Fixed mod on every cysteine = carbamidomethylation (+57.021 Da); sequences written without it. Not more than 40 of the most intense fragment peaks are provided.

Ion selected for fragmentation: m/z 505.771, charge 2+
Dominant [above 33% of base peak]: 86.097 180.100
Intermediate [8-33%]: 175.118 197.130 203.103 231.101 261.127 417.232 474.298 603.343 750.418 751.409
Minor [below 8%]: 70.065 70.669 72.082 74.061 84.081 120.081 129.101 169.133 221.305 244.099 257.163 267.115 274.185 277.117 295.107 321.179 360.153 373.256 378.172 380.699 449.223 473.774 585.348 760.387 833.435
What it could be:
1. IM[Oxidation]FETVVR | 99%
Modifications: oxidation on M2; Elemental formula: C45H75N11O13S; Calculated monoisotopic mass: 1009.5267 Da; Protein: Glucose-6-phosphate isomerase (pgi, Q04IA2); Position in protein: 324-331; Species: Streptococcus pneumoniae; Residues the ladder does not order: none
Interpreted peaks: {"Imm-V": 72.082, "Imm-T": 74.061, "Imm-L/I": 86.097, "Imm-F": 120.081, "y1": 175.118, "y2-NH3": 257.163, "b2": 261.127, "M[Oxidation]F-CO internal": 267.115, "y2": 274.185, "FE internal": 277.117, "M[Oxidation]F internal": 295.107, "y3": 373.256, "y7(2+)": 449.223, "y4": 474.298, "y5": 603.343, "y6": 750.418}

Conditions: Organisms in this study: Streptococcus pneumoniae TIGR4 and Streptococcus pneumoniae D39. Experimental condition: strain: D39; genotype: wild type; material: cell lysate; extract: size-exclusion fractions 4-5, >10 kDa, SDS-PAGE band. The enzyme used for digestion was trypsin. Mass spectrometer: Q Exactive HF.